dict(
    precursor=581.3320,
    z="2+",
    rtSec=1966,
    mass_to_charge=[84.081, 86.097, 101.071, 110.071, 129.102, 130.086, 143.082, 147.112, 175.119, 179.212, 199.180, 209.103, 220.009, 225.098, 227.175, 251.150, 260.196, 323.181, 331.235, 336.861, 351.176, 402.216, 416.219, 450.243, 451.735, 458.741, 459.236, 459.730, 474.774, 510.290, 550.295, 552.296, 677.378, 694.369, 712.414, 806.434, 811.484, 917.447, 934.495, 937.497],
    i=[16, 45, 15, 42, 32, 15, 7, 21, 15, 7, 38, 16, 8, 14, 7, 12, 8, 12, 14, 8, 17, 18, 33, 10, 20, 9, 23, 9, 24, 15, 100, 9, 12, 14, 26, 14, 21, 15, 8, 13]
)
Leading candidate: AAAHVMLHALK
Certainty: 0.99
Modifications: none | Calculated monoisotopic mass: 1160.6488 Da | Precursor error: +0.5 ppm | Neutral mass: 1160.649 Da | Stretches of unproven order: M6-L7
Ion assignments:
147.11	y1
260.20	y2
331.24	y3
712.41	y6
811.48	y7
474.77	y8^2+
510.29	y9^2+
143.08	b2
351.18	b4
450.24	b5
694.37	b7
416.22	b8^2+
451.74	b9^2+
129.10	y1-H2O
130.09	y1-NH3
323.18	a4
209.10	int. AH
251.15	int. LH
84.08	imm K-NH3
86.10	imm L/I
110.07	imm H

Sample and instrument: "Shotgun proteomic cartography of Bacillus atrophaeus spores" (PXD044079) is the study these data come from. The sample material stems from Bacillus atrophaeus ATCC 9372. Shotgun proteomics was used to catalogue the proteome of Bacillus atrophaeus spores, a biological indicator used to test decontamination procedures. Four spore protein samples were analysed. Sample conditions: strain: ATCC 9372; material: spores; extract: SDS-PAGE single band, trypsin digest. Proteins were cut into peptides with trypsin. The spectra were recorded on Q Exactive HF.